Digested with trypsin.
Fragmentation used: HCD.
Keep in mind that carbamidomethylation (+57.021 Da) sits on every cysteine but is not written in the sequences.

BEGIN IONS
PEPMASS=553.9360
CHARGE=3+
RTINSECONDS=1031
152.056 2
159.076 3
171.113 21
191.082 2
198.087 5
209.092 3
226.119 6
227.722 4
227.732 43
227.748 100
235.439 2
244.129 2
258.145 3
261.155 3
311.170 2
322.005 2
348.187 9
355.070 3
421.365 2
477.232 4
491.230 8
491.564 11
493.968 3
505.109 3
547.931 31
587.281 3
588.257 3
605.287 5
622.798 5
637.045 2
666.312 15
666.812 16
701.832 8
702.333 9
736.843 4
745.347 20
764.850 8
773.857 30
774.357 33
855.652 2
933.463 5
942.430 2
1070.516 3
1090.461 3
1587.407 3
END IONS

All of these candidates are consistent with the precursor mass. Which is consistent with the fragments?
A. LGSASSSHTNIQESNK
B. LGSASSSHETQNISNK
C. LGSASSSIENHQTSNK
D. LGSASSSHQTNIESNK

A - LGSASSSHTNIQESNK. Matched fragment ions of the b and y series: 14 for A, 11 for B, 10 for C and 12 for D.

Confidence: secure, 99%
Assigned peaks: y2 261.16, y3 348.19, y4 477.23, y5 605.29, y8 933.46, y9 1070.52, y11++ 622.80, y12++ 666.31, y13++ 701.83, y14++ 745.35, y15++ 773.86, b2 171.11, b3 258.15, b10 942.43, y2-NH3 244.13, y5-H2O 587.28, y5-NH3 588.26, y15-H2O++ 764.85, b4-H2O 311.17, prec-H2O+++ 547.93, SA internal 159.08, y12++ M+1 666.81, y13++ M+1 702.33, y15++ M+1 774.36